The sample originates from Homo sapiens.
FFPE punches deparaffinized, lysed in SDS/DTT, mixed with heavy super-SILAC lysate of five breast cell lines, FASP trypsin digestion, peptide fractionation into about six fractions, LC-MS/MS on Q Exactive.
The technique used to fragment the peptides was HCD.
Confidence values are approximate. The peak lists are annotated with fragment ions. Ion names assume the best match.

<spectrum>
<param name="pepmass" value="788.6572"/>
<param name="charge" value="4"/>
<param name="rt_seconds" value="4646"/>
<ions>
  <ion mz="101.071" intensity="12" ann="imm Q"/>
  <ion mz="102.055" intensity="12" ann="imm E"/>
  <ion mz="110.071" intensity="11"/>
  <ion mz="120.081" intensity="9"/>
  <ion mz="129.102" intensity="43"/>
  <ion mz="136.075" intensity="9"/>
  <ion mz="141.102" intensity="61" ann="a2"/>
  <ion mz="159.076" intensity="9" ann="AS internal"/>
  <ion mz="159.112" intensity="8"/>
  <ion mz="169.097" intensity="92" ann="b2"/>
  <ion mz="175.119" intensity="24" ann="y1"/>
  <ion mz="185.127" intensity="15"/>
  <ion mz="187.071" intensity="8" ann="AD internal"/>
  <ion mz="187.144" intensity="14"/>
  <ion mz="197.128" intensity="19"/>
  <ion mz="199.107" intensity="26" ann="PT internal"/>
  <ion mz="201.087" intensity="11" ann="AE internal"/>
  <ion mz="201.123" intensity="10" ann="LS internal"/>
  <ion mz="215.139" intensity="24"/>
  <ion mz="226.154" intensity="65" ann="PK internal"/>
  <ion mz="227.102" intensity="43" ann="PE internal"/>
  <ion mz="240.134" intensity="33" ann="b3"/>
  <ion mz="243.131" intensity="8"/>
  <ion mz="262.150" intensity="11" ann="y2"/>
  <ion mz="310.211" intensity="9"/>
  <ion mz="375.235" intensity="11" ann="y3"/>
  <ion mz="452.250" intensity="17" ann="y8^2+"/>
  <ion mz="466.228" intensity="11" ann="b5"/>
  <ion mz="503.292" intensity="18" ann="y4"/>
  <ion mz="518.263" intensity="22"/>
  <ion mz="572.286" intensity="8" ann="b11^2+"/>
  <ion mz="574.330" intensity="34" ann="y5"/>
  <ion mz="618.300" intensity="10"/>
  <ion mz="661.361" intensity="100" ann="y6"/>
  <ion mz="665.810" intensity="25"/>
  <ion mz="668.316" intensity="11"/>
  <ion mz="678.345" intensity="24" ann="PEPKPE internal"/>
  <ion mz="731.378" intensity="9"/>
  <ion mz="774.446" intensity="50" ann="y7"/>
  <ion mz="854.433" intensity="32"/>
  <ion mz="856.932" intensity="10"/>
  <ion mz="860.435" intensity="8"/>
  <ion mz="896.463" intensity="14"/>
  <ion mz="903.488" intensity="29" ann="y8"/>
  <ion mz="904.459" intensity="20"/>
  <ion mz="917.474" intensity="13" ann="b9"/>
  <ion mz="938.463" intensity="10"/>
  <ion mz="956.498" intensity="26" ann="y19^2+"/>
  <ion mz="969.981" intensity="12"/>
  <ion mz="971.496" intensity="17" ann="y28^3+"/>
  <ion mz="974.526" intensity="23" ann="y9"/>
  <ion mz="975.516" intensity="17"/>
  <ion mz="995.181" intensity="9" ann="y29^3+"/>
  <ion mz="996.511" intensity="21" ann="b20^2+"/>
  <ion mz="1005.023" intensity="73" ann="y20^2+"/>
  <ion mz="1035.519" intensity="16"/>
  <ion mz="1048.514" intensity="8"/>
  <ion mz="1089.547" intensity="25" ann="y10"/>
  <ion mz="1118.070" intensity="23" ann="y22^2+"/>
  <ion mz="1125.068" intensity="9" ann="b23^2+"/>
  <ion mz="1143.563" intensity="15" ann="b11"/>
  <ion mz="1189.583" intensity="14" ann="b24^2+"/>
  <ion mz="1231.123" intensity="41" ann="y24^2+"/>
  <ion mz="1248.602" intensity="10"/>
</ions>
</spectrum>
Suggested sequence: APAPEPKPEPEPPARAPTASADAELSAQLSR (99%)
Mods: none | Elemental formula: C136H219N39O47 | Calculated monoisotopic mass: 3150.5946 Da | Precursor error: +1.6 ppm | Intensity explained: 72% | Protein: EF-hand domain-containing protein D1 (EFHD1, Q9BUP0) | Position in protein: 31-61 | Taxon: Homo sapiens | Neutral mass: 3150.600 Da